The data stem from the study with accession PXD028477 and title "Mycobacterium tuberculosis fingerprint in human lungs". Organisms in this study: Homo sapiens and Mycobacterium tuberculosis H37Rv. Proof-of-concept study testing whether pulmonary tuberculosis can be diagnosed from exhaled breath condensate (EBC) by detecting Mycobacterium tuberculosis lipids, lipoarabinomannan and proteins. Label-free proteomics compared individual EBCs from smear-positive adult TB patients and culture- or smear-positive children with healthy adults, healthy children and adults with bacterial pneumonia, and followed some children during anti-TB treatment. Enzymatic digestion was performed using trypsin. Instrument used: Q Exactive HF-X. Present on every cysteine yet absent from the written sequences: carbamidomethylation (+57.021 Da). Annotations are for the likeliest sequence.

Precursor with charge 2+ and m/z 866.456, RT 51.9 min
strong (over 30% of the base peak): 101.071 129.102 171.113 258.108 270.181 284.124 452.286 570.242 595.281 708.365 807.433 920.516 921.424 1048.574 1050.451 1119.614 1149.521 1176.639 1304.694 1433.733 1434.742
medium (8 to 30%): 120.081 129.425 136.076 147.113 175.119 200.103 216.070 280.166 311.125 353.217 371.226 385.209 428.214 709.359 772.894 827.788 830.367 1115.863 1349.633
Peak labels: 1176.639 y11, 708.365 y6, 807.433 y7, 101.071 imm. Q, 171.113 b2, 1048.574 y9, 595.281 y5, 1304.694 y12, 258.108 int. QE, 1434.742 y13 iso1, 920.516 y8, 1119.614 y10, 1433.733 y13, 428.214 b4, 200.103 int. AQ, 175.119 y1, 120.081 imm. F, 371.226 int. VLTG, 772.894 y14-NH3^2
First choice: VAQEQGAQLVLTGFDR
Posterior probability: 99%
Mods: none
Elemental formula: C75H122N22O25
Calculated monoisotopic mass: 1730.8951 Da
Cleavages seen: 11 of 15
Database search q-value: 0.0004
Source protein: Enoyl-[acyl-carrier-protein] reductase [NADH] (inhA, P9WGR1)
Protein positions: 28-43
Protein's organism: Mycobacterium tuberculosis
Precursor neutral mass: 1730.897 Da
Order not shown by the fragments: V1-A2, T12-D15